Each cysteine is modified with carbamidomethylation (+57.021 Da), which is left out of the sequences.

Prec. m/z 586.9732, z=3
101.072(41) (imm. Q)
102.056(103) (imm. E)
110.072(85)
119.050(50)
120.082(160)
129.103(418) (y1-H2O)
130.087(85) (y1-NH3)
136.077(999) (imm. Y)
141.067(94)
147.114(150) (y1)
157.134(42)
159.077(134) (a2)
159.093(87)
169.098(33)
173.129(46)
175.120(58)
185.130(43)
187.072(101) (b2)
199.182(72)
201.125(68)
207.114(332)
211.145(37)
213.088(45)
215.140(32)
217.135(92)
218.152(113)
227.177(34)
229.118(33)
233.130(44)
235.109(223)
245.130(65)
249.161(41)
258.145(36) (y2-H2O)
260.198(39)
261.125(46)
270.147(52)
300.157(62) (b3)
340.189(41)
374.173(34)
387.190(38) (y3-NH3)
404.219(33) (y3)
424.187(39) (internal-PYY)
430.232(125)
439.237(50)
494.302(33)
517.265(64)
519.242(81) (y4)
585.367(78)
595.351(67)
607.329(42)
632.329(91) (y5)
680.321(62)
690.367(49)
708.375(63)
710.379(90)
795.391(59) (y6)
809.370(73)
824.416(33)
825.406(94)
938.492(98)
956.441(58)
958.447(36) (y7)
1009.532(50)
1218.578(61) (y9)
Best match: GELIKPYYYLDQEK (0.99)
Formula: C83H123N17O25
Probably co-isolated: KYFPATPFEYSPDAK/3 at m/z 587.62, with y2 218.15, y4 430.23, b3 439.24, y5 517.27, b5 607.33, b6 708.38, y7 809.37, y8 956.44

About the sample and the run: Sample from Candida albicans. Experimental condition: material: isolated mitochondria; extract: FASP trypsin digest. The protease used was trypsin. Fragmentation by HCD; spectra measured on LTQ Orbitrap Elite.